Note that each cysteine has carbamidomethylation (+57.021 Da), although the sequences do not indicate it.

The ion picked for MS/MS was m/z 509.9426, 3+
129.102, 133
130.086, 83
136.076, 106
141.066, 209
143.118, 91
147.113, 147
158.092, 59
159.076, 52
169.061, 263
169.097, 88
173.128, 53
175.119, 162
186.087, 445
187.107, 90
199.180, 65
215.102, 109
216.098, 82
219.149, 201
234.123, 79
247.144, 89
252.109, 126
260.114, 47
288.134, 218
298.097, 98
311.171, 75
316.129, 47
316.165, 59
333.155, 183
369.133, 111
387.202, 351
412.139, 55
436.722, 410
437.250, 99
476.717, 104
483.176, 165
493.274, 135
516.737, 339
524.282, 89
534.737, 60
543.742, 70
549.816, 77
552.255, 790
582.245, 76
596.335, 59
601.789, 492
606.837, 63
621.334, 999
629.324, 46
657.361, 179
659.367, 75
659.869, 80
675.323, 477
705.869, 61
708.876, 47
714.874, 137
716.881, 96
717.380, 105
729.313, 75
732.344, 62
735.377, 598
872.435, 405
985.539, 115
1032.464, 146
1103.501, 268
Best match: VDTNISIRPAGQEK
Estimated probability: 90%
Intensity explained: 13%
Bond coverage: 7 of 13
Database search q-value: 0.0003
Neutral mass: 1526.806 Da
Order not shown by the fragments: S6-R8, P9-E13
What each peak is: 129.102 [y1-H2O], 130.086 [y1-NH3], 147.113 [y1], 187.107 [a2], 215.102 [b2], 493.274 [y9++], 549.816 [y10++], 606.837 [y11++], 629.324 [y6], 657.361 [y12++], 705.869 [y13-H2O++], 714.874 [y13++], 985.539 [y9]

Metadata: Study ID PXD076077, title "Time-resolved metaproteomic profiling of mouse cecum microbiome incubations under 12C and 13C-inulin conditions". Mouse cecal microbial communities were incubated anaerobically in diluted medium with inulin, either unlabeled or uniformly 13C-labeled, to trace substrate assimilation into proteins by proteomic stable isotope probing. Samples were taken over a 24-hour time course (0–24 h) with biological replicates and analysed by label-free metaproteomics. Cecal microbial cells incubated anaerobically at 37 °C in 10-fold diluted Gifu medium with 4 g/l inulin or U-13C-inulin; proteins trypsin-digested; label-free DDA LC-MS/MS on Orbitrap Fusion. Proteins were proteolysed with trypsin. Data were collected with HCD fragmentation on Orbitrap Fusion.